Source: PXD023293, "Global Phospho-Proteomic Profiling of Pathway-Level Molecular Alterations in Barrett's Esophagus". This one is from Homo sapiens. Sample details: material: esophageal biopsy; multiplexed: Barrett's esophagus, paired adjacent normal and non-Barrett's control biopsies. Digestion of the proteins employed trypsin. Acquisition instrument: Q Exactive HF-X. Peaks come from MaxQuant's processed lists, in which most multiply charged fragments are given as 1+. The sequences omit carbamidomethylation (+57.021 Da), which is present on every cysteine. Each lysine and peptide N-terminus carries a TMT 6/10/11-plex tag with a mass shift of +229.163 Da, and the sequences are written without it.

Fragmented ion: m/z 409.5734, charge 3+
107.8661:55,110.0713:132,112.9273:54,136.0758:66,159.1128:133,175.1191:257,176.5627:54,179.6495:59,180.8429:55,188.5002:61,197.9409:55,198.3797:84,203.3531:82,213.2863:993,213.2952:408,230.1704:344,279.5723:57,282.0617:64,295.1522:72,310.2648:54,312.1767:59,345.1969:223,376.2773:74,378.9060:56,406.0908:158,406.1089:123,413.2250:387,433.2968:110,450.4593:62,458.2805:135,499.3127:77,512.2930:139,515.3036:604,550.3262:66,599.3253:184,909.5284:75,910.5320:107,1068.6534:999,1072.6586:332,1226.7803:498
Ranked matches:
- DIGLSVTHR, confident, 99%
Modifications: only the fixed ones | Molecular formula: C50[13C]4H92N15[15N]O16 | Monoisotopic mass: 1225.6982 Da | Source protein: Kinase suppressor of Ras 1 (KSR1, Q8IVT5) | Protein positions: 341-349 | Neutral mass: 1225.698 Da | Stretches of unproven order: none
Matched peaks: y1 175.1191, y2 312.1767, y3 413.2250, y4 512.2930, y5 599.3253, b1 345.1969, b2 458.2805, b3 515.3036, y2-17 295.1522, immonium H 110.0713, cleaved tag 230.1704